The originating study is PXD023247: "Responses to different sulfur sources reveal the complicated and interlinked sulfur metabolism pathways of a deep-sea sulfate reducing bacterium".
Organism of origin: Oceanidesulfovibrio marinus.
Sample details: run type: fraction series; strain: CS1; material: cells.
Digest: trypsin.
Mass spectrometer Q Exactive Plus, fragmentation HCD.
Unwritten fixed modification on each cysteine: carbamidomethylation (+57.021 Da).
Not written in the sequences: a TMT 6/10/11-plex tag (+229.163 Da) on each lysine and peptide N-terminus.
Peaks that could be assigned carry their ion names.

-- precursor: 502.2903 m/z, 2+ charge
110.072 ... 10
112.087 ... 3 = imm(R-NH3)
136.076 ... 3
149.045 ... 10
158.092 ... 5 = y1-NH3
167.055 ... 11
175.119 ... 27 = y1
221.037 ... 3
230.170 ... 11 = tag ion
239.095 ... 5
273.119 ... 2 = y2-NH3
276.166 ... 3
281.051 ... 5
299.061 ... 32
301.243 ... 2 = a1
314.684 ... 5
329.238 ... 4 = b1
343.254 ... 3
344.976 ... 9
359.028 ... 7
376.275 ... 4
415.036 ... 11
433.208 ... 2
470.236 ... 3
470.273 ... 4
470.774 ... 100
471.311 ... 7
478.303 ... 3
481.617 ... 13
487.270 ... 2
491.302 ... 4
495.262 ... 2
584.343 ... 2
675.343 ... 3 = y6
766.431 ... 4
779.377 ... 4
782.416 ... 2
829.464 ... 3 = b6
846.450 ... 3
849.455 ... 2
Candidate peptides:
* VLGQSDR (prob. 90%)
PTMs: only the fixed ones | Molecular formula: C39[13C]4H75N12[15N]O14 | Calculated monoisotopic mass: 1002.5661 Da | Error: -0.1 ppm | Bond coverage: 2 of 6 | Source protein: Uncharacterized protein (DQK91_06345, A0A6P1ZM60) | Residues: 264-270 | Taxon: Oceanidesulfovibrio marinus | Order not shown by the fragments: L2-D6